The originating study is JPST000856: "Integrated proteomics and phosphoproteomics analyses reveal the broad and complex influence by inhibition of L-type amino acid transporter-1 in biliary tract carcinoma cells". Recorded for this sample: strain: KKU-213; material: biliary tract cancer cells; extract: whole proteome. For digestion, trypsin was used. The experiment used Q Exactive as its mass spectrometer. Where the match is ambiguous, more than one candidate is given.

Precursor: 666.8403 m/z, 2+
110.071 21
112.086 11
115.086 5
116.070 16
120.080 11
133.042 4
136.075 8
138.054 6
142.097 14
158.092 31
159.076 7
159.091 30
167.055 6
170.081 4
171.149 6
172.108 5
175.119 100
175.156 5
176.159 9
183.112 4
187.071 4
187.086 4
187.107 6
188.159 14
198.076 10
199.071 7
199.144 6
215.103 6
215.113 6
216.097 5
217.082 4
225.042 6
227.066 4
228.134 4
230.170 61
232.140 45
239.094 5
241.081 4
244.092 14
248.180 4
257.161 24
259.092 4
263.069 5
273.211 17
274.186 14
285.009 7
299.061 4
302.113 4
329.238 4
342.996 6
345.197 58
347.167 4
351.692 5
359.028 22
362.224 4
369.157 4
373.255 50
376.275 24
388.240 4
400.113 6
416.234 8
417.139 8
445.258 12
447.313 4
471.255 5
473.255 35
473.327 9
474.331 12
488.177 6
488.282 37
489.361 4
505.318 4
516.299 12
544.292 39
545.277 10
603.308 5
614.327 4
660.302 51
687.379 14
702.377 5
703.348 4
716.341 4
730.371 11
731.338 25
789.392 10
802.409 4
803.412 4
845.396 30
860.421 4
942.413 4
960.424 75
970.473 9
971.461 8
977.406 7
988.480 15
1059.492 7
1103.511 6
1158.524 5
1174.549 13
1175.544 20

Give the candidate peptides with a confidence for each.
{"[TMT6plex]-DQAWDDVVR": "very high"}

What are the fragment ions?
y1 (175.119); b6 (960.424); tag ion (230.170); b1 (345.197); y3 (373.255); b3 (544.292); y4 (488.282); b2 (473.255); y1-17 (158.092); b5 (845.396); imm. W (159.091); y2-17 (257.161); y8 (988.480); y2 (274.186); a3 (516.299); a2 (445.258); b4 (730.371); imm. R-17 (112.086); y6 (789.392); y8-18 (970.473); int WDD (417.139); y8-17 (971.461); b7 (1059.492); int DV (215.103); int AWDD (488.177); int DV-28 (187.107); int VV-28 (171.149); int VV (199.144); a4 (702.377); y4-17 (471.255); y5 (603.308); y7 (860.421); b6-18 (942.413); int WD (302.113)
Likely interfering peptide: [TMT6plex]-DAEDAMDAM[Oxidation]DGAVLDGR (3+, m/z 666.30): y2 (232.140); y3 (347.167); b2 (416.234); b3 (545.277); b4 (660.302); y7 (687.379); b5 (731.338); y8 (802.409); b7 (977.406)